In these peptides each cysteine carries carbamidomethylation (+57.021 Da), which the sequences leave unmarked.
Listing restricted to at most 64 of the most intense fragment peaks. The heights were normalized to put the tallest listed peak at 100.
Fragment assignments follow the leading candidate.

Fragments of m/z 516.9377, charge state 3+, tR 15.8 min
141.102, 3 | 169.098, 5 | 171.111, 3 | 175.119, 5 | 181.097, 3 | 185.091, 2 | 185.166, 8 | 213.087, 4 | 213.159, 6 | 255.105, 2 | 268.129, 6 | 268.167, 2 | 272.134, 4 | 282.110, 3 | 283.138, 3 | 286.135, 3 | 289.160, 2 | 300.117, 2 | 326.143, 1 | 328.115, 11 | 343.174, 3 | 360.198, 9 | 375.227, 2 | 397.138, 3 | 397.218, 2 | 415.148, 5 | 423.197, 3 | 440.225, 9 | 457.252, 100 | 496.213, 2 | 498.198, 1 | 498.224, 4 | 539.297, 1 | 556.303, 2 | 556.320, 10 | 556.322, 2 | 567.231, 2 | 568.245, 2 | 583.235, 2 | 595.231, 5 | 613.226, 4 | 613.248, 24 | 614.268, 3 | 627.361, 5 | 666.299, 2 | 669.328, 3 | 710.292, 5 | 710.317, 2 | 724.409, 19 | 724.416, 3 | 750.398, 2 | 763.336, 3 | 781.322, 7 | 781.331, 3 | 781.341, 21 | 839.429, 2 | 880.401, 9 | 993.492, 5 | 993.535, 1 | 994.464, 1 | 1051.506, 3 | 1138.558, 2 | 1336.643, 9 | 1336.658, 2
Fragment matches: {"141.102": "internal PA-CO", "169.098": "internal PA", "171.111": "internal AV", "175.119": "y1", "185.091": "internal SP", "185.166": "a2", "213.087": "internal PD", "213.159": "b2", "268.129": "internal PTS-H2O", "268.167": "internal PAV", "272.134": "y2-NH3", "282.110": "internal SPD-H2O", "283.138": "internal PAN", "286.135": "internal PTS", "289.160": "y2", "300.117": "internal SPD", "328.115": "internal PDD", "343.174": "y3-NH3", "360.198": "y3", "415.148": "internal SPDD", "440.225": "y4-NH3", "457.252": "y4", "498.224": "internal PTSPD", "539.297": "y5-NH3", "556.320": "y5", "613.248": "internal PTSPDD", "627.361": "y6", "724.409": "y7", "839.429": "y8", "993.492": "b10", "1051.506": "y10", "1138.558": "y11", "1336.643": "y13"}
Candidate: LVPTSPDDPAVPANR [very high]
Error: -2.0 ppm
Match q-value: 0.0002

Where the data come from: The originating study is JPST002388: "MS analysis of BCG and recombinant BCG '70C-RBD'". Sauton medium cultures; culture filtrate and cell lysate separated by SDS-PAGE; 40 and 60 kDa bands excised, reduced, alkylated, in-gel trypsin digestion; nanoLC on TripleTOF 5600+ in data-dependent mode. Sample details: organism: Mycobacterium bovis BCG; medium: Sauton medium; extract: SDS-PAGE gel band, in-gel trypsin digest. Digestion enzyme: trypsin. Measured on TripleTOF 5600.